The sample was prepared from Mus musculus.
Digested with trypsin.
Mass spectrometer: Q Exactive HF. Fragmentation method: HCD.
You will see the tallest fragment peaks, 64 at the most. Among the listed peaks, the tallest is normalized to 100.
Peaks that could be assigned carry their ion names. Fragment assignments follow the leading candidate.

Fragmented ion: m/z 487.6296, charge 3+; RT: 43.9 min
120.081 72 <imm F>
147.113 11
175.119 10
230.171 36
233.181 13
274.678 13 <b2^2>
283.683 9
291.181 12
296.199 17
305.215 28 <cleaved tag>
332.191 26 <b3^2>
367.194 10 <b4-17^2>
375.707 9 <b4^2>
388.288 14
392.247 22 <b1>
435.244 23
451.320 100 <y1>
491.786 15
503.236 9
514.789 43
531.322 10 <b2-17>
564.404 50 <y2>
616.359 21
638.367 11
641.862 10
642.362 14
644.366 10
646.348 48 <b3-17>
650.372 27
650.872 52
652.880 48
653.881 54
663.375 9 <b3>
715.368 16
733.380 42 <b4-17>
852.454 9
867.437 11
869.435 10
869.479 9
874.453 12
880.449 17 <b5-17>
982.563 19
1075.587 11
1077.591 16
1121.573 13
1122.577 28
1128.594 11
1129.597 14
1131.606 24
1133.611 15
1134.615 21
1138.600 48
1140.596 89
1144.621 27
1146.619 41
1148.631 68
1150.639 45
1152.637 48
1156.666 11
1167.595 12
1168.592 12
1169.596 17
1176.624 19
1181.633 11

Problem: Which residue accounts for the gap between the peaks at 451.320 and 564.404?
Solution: It works out to 113.084, which fits leucine or isoleucine (L/I) (residue mass 113.084).

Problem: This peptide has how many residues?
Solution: 7 amino acid residues.

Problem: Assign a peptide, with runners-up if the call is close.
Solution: (tmtpro)-SRDSFLK(tmtpro)
How sure: 99%
Competing matches: nothing close

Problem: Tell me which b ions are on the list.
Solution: b1, b2, b3 and b4.

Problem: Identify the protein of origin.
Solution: Large ribosomal subunit protein eL21 (Rpl21, O09167), residues 101 to 107.